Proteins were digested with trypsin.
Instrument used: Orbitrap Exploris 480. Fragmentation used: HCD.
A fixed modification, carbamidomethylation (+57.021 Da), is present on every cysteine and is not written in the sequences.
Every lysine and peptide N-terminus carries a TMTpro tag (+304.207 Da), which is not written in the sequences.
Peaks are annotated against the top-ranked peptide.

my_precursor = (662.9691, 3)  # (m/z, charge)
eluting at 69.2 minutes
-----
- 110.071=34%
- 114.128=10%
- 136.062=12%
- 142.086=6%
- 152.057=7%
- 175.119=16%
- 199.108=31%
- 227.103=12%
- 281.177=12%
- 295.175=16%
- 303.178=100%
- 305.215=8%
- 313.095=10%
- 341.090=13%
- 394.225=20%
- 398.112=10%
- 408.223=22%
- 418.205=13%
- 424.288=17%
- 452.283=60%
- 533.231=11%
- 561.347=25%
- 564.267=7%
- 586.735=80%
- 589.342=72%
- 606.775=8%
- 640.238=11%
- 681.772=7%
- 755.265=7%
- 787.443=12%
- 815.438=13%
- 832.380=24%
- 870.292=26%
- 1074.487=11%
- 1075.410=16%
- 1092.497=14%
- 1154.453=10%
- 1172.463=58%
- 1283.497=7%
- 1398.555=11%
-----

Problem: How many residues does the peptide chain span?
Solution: Its length is 13 residues.

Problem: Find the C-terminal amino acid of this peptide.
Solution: Arginine, symbol R.

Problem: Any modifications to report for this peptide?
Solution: Yes, the peptide bears phosphorylation on Y6.

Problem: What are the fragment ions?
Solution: 175.119 -> y1, 303.178 -> y2, 418.205 -> y3, 533.231 -> y4, 832.380 -> y7, 1075.410 -> y8, 1172.463 -> y9, 586.735 -> y9^2, 1398.555 -> y11, 452.283 -> b1, 589.342 -> b2, 295.175 -> b2^2, 815.438 -> b4, 408.223 -> b4^2, 606.775 -> b7^2, 1154.453 -> y9-H2O, 1283.497 -> y10-H2O, 424.288 -> a1, 561.347 -> a2, 787.443 -> a4, 199.108 -> int. PE-CO, 227.103 -> int. PE, 313.095 -> int. PY[+79.9663]-CO, 341.090 -> int. PY[+79.9663], 398.112 -> int. PY[+79.9663]G, 640.238 -> int. PY[+79.9663]GLE, 755.265 -> int. PY[+79.9663]GLED, 110.071 -> imm(H), 305.215 -> whole tag

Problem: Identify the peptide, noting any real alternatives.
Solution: FHPEPY[+79.9663]GLEDDQR
Confidence: confident, 99%

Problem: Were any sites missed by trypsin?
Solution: None were missed.

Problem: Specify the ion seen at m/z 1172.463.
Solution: Ion y9 is the peak at m/z 1172.463: the last 9 residues (PYGLEDDQR), charge 1+.

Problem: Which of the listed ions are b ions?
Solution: b1, b2, b4 and b7.

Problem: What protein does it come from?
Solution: Catenin delta-1 (CTNND1, O60716), residues 275 to 287.